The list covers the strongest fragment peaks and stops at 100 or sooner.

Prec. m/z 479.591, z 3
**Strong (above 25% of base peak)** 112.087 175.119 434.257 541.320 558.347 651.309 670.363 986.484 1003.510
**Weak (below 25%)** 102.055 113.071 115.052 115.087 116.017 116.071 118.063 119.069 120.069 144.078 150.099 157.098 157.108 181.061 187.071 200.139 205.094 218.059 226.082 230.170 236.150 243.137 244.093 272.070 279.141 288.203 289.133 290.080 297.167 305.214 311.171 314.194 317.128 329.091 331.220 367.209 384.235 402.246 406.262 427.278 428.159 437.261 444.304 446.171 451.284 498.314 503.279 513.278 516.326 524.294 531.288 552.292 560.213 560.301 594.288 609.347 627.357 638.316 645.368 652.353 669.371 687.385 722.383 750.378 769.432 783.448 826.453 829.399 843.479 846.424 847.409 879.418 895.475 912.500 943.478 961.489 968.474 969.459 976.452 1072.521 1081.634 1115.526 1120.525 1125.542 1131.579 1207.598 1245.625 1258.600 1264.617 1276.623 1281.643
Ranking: {"[+304.2071]-EC[+57.0215]GVENIRR": 0.99}
Molecular formula: C52[13C]7H102N18[15N]2O19S
Explained intensity: 60%
Bonds covered: 8 of 8
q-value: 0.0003
Species: Homo sapiens
Order taken from the database: none
Fragment assignments: 175.119 [y1+ +R], 331.220 [y2+ +R], 444.304 [y3+ +I], 558.347 [y4+ +N], 687.385 [y5+ +E], 843.479 [y7+ +GV], 1003.510 [y8+ +C[+57.0215]], 434.257 [b1+ +[+304.2071]-E], 594.288 [b2+ +C[+57.0215]], 651.309 [b3+ +G], 750.378 [b4+ +V], 879.418 [b5+ +E], 157.108 [y1-H2O+], 314.194 [y2-NH3+], 427.278 [y3-NH3+], 541.320 [y4-NH3+], 670.363 [y5-NH3+], 769.432 [y6-NH3+], 826.453 [y7-NH3+], 986.484 [y8-NH3+], 1245.625 [b8-NH3+], 406.262 [a1+], 722.383 [a4+], 157.098 [int. GV], 218.059 [int. C[+57.0215]G], 226.082 [int. EN-H2O], 244.093 [int. EN], 317.128 [int. C[+57.0215]GV], 384.235 [int. NIR], 446.171 [int. C[+57.0215]GVE], 513.278 [int. ENIR], 102.055 [imm. E], 112.087 [imm. R-NH3], 305.214 [cleaved tag]

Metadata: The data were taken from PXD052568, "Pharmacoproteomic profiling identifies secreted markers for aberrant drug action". Sample: Homo sapiens. Experimental condition: strain: HepaRG. The protease used was trypsin.